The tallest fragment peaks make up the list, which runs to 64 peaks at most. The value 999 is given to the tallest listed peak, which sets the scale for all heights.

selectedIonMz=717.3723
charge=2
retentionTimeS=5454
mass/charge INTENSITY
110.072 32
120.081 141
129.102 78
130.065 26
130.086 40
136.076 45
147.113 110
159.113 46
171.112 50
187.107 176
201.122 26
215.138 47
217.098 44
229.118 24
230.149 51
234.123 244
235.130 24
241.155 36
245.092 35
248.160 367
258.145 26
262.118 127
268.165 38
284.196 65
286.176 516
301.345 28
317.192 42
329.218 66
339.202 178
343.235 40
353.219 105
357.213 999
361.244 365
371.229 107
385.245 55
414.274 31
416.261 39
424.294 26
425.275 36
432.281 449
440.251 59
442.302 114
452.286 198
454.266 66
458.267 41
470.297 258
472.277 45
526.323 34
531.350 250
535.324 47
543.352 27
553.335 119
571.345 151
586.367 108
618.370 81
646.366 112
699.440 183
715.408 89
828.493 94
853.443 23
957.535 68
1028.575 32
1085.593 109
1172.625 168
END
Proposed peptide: NFSGAELEGLVRAA (very strong, 99%)
Formula: C62H100N18O21
Monoisotopic mass: 1432.7310 Da
Backbone bonds with an ion: 9 of 13
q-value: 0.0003
Protein's organism: Mus musculus
Precursor neutral mass: 1432.730 Da
Peptide ends: one end was not made by the enzyme
Residues the ladder does not order: N1-F2, G9-L10, R12-A14
Marked peaks:
a2 234.123
y12 1172.625
immonium F 120.081
b2 262.118
y11 1085.593
y6 586.367
y8 828.493
y7 715.408
y9 957.535
y3 317.192
y4 416.261
b2-NH3 245.092
y10 1028.575
a2 M+1 235.130

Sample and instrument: This one is from Mus musculus. Sample details: strain: C57BL/10J; extract: SDS lysate, MED FASP LysC and trypsin digest. The peptides come from proteins digested with trypsin. MS/MS on Q Exactive HF, fragmentation by HCD.